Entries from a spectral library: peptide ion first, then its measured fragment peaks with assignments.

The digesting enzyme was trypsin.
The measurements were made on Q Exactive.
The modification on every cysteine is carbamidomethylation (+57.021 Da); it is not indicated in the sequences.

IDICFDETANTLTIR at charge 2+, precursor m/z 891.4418
101.071, 7
120.081, 30 immonium F
129.102, 8
131.118, 10
133.043, 42 immonium C(cam)
136.076, 11
175.119, 45 y1
183.112, 7
187.144, 5
189.102, 5
198.087, 4
201.124, 34 a2
207.112, 4
225.124, 4
229.119, 65 b2
236.879, 4
252.276, 5
257.094, 4
269.123, 4
274.122, 23 int IC
280.111, 52 int CF-CO
288.202, 5 y2
298.142, 6
308.107, 25 int CF
342.201, 7 b3
363.166, 7
389.252, 12 y3
423.133, 22 int CFD
493.188, 5
502.337, 8 y4
532.718, 6
533.381, 5
603.377, 10 y5
641.214, 6
700.416, 7
717.418, 24 y6
743.611, 6
788.456, 40 y7
889.513, 50 y8
1000.551, 8 y9-H2O
1018.555, 45 y9
1019.544, 18
1133.579, 79 y10
1280.651, 100 y11
1282.635, 7
1440.701, 50 y12
1441.686, 17
1597.434, 9
Estimated probability: 99%

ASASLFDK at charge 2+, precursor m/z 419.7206
102.054, 20
110.072, 4
113.071, 22
120.081, 72 immonium F
129.103, 36 y1-H2O
130.087, 23 y1-NH3
136.076, 6
141.066, 17 b2-H2O
141.102, 3
147.113, 50 y1
149.024, 5
155.082, 10
155.118, 4
157.134, 7
158.092, 7
159.077, 48 b2
167.082, 8
169.097, 2
173.092, 23
173.129, 25 int SL-CO
175.120, 26
183.114, 2 int SL-H2O
183.149, 2
201.088, 13
201.124, 19 int SL
203.068, 2
209.093, 2
211.145, 3
212.103, 8 b3-H2O
226.119, 7
228.099, 13
233.165, 12 int LF-CO
244.129, 10 y2-H2O
245.113, 3 y2-NH3
254.150, 27 int ASL-H2O
256.092, 3
261.159, 100 int LF
262.140, 58 y2
263.103, 9 int FD
272.161, 8 int ASL
273.120, 2
313.187, 6
323.172, 2
330.181, 3
331.197, 2
341.184, 6
360.149, 2
376.188, 3 int LFD
377.179, 16
389.190, 2
409.209, 69 y3
463.215, 2
486.296, 4
490.261, 12
491.209, 15
520.467, 2
522.296, 18 y4
609.325, 41 y5
637.333, 25
662.348, 3 y6-H2O
673.330, 2
680.362, 21 y6
682.380, 2
767.394, 14 y7
Estimated probability: 99%